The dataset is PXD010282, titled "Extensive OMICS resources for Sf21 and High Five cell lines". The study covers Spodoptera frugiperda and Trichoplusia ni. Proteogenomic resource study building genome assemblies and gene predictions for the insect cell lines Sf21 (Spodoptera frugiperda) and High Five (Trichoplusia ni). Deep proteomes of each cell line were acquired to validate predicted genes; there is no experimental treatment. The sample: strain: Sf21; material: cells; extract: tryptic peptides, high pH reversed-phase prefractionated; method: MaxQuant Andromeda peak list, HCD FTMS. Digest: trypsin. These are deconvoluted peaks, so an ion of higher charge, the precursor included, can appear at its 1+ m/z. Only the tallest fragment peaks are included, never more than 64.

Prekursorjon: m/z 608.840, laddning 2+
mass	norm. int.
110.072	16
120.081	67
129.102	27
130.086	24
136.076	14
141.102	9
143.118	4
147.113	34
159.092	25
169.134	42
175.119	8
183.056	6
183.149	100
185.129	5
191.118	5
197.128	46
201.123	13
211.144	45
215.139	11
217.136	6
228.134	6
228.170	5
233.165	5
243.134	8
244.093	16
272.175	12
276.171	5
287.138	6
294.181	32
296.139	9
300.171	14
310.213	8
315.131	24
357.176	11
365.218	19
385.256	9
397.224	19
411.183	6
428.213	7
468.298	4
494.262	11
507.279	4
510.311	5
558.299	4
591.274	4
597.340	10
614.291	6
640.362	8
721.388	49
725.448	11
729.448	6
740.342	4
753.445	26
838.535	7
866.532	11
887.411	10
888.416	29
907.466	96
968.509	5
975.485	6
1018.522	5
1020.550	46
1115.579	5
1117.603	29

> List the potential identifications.
VPLWLNEAFK
Match probability: 99%
Other contenders: none in contention

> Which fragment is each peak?
  120.081 Imm-F
  129.102 y1-H2O
  130.086 y1-NH3
  147.113 y1
  159.092 Imm-W
  169.134 a2
  183.149 int. PL-CO
  197.128 b2
  211.144 int. PL
  228.134 int. LN
  244.093 int. NE
  272.175 int. LW-CO
  276.171 y2-H2O
  294.181 y2
  296.139 y5-NH3^2
  300.171 int. LW
  310.213 b3
  315.131 int. NEA
  357.176 int. LNE
  365.218 y3
  397.224 int. PLW
  428.213 int. LNEA
  494.262 y4
  510.311 int. PLWL
  591.274 y5-NH3
  721.388 y6
  907.466 y7
  1020.550 y8
  1117.603 y9

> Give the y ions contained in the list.
y1, y2, y3, y4, y6, y7, y8 and y9.